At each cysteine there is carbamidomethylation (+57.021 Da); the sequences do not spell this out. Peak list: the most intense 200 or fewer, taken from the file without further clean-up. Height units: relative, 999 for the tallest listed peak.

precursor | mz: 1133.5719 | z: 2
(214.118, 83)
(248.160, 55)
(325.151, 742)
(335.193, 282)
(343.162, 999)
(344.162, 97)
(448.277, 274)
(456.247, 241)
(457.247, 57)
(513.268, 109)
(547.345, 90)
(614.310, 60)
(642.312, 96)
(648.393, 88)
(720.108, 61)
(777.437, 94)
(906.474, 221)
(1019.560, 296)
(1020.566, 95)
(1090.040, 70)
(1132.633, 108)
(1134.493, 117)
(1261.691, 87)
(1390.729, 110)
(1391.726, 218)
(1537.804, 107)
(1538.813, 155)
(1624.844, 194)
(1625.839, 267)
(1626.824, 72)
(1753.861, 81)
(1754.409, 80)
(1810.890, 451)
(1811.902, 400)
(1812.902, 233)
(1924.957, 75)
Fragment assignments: 248.160 = y2 | 335.193 = y3 | 448.277 = y4 | 547.345 = y5 | 648.393 = y6 | 777.437 = y7 | 906.474 = y8 | 1019.560 = y9 | 1261.691 = y11 | 1390.729 = y12 | 1537.804 = y13 | 1624.844 = y14 | 1810.890 = y16 | 343.162 = b3 | 456.247 = b4 | 513.268 = b5 | 642.312 = b6 | 325.151 = b3-H2O | 344.162 = b3 isotope | 457.247 = b4 isotope | 1020.566 = y9 isotope | 1538.813 = y13 isotope | 1625.839 = y14 isotope | 1811.902 = y16 isotope | 1812.902 = y16 2nd isotope
Top hit: [Delta:H(2)C(2)]-TSQIGESFEEILEETVISTK
Probability correct: 85%
PTMs: an acetaldehyde adduct on the N-terminus
Explained intensity: 85%
Backbone bonds with an ion: 15 of 19
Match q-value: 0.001
Taxon: Homo sapiens
Residues the ladder does not order: T1-Q3, E10-I11, T19-K20

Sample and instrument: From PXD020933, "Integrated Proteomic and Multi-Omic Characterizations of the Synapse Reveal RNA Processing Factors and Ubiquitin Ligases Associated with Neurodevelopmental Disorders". Species in the dataset: Homo sapiens and Mus musculus. Experimental condition: strain: hiPSC-derived induced neurons; material: induced neurons; time: 3 weeks; extract: postsynaptic density fraction. The peptides result from digestion with trypsin. These are HCD spectra acquired on Q Exactive.